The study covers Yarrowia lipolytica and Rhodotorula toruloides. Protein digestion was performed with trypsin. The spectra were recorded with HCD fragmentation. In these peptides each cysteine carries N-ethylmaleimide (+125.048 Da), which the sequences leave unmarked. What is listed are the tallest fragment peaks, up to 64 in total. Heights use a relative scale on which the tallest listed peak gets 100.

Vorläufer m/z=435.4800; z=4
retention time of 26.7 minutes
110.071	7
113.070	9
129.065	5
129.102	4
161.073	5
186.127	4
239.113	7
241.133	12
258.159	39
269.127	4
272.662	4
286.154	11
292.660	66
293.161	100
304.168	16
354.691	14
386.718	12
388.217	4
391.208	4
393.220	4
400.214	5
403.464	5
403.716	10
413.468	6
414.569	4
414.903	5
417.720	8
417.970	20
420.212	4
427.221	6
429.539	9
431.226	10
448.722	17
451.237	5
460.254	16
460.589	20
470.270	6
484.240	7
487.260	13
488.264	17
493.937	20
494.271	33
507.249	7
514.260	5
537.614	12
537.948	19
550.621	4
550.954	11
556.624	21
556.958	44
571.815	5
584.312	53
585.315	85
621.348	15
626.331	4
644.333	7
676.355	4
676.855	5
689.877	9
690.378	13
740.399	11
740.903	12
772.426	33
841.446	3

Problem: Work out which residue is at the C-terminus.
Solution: K (lysine).

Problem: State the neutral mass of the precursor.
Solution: By the relation M = (m/z − 1.00728) × 4, M is 1737.891 Da.

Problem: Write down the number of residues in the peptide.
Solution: It has 16 residues.

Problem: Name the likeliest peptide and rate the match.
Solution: AGMTHVVRDLDRPGSK
Posterior probability: 0.99

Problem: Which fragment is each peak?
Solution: 110.071 (H immonium); 129.065 (b2); 129.102 (y1-H2O); 272.662 (y5++); 386.718 (y7++); 388.217 (y4); 403.464 (y14++++); 403.716 (y14++++ isotope); 414.569 (y11+++); 414.903 (y11+++ isotope); 417.720 (b8-H2O++); 431.226 (p-NH3++++); 451.237 (b12+++); 460.254 (y12+++); 460.589 (y12+++ isotope); 470.270 (internal-VVRD); 484.240 (b9++); 493.937 (y13+++); 494.271 (y13+++ isotope); 537.614 (y14+++); 537.948 (y14+++ isotope); 556.624 (y15+++); 571.815 (y10++); 621.348 (y11++); 689.877 (y12++); 690.378 (y12++ isotope); 740.399 (y13++); 740.903 (y13++ isotope); 772.426 (y7)